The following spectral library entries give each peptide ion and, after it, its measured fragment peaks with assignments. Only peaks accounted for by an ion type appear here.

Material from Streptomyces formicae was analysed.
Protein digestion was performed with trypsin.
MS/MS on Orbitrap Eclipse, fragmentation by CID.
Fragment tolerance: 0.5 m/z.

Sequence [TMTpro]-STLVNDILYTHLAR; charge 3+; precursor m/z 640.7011
437.3;0.188 y7^2
494.3;0.238 y8^2
496.2;0.332 y4
524.4;0.374 b7^2
580.9;0.254 b8^2
597.3;0.561 y5
598.3;0.263 y5 M+1
606.3;0.824 b3
607.4;0.307 b3 M+1
608.8;0.207 y10^2
705.4;0.530 b4
706.5;0.304 b4 M+1
760.4;1.000 y6
873.5;0.789 y7 or b13^2
934.5;0.733 b6
935.5;0.558 b6 M+1
1047.6;0.174 b7
Estimated confidence: 99%